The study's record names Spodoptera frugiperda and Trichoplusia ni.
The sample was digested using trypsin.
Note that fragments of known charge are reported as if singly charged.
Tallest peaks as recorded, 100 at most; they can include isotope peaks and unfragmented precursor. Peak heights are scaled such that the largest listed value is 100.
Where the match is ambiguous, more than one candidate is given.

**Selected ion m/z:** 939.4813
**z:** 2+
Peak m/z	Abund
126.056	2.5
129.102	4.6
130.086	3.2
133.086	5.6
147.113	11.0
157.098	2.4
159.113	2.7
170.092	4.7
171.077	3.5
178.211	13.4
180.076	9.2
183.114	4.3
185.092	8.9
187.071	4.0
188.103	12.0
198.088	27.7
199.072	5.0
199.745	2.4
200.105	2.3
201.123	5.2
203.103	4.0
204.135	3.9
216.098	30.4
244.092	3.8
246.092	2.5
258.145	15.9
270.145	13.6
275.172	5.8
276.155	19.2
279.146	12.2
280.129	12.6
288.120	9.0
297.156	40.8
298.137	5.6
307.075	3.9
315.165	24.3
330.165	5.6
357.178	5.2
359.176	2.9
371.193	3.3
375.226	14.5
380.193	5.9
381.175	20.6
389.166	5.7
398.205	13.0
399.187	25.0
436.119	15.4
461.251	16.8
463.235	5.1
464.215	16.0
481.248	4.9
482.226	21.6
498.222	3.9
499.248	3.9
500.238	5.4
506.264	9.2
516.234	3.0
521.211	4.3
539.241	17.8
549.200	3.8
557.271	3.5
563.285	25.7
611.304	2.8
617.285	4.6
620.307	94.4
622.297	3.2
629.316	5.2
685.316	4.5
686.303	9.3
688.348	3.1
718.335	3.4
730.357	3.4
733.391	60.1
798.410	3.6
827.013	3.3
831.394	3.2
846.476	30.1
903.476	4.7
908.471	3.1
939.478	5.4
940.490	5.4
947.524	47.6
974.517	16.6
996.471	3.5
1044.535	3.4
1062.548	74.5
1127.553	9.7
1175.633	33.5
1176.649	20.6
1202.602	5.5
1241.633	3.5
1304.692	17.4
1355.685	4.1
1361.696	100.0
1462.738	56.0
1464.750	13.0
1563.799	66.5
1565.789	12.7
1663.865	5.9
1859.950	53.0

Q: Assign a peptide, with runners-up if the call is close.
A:
  QSVTTGEIDTLLGGMVEK, almost certain, 99%

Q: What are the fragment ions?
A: 147.113 (y1), 276.155 (y2), 375.226 (y3), 506.264 (y4), 563.285 (y5), 620.307 (y6), 733.391 (y7), 846.476 (y8), 947.524 (y9), 1062.548 (y10), 1175.633 (y11), 1361.696 (y13), 1462.738 (y14), 1563.799 (y15), 216.098 (b2), 315.165 (b3), 129.102 (y1-H2O), 130.086 (y1-NH3), 258.145 (y2-H2O), 1044.535 (y10-H2O), 198.088 (b2-H2O), 199.072 (b2-NH3), 297.156 (b3-H2O), 298.137 (b3-NH3), 398.205 (b4-H2O), 399.187 (b4-NH3), 499.248 (b5-H2O), 500.238 (b5-NH3), 685.316 (b7-H2O), 686.303 (b7-NH3), 1127.553 (b11-H2O), 1241.633 (b12-NH3), 188.103 (a2), 939.478 (precursor^2), 183.114 (VT-H2O internal), 185.092 (TT-H2O internal), 187.071 (GE internal), 201.123 (VT internal), 203.103 (TT internal), 246.092 (GGM internal), 288.120 (TGE internal), 330.165 (IDT internal), 359.176 (LGGM internal), 389.166 (TTGE internal)

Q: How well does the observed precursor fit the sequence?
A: theoretical_mz=939.4799; error=+1.5 ppm.

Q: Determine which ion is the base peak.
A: The ion at m/z 1361.696 is y13, corresponding to the last 13 residues (GEIDTLLGGMVEK), charge 1+.

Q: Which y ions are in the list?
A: y1, y2, y3, y4, y5, y6, y7, y8, y9, y10, y11, y13, y14 and y15.

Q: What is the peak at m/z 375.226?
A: The ion at m/z 375.226 is y3, corresponding to the last 3 residues (VEK), charge 1+.